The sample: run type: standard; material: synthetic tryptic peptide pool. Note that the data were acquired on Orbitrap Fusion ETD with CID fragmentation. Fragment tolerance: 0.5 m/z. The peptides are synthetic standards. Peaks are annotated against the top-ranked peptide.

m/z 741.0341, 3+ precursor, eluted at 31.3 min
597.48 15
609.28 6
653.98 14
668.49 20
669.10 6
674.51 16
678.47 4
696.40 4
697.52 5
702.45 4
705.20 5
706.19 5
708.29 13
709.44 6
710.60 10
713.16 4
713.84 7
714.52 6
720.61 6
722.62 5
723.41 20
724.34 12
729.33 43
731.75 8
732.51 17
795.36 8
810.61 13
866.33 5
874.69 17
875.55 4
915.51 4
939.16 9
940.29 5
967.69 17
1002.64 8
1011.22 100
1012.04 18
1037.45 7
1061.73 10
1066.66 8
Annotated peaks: 609.28 y5 | 724.34 y6 +D | 795.36 y7 +A | 866.33 y8 +A | 1037.45 y10 +GN | 597.48 y11^2 +R | 653.98 y12^2 +L | 710.60 y13^2 +I | 810.61 y15^2 +EA | 874.69 y16^2 +Q | 939.16 y17^2 +E | 967.69 y18^2 +G | 1011.22 y19^2 +S | 674.51 y19^3 | 1061.73 y20^2 +T | 708.29 y20^3 | 915.51 b9 | 678.47 b13^2 | 713.84 b14^2 +A
Plausible peptides:
1) VTSGEQEAILRGNAADAESFR (99%)
Chemical formula: C92H149N29O35 | Theoretical neutral mass: 2220.0771 Da | Precursor mass error: +1.5 ppm | Explained intensity: 58% | Backbone bonds with an ion: 14 of 20 | Precursor neutral mass: 2220.080 Da | Order taken from the database: E7-A8, G12-N13, A17-R21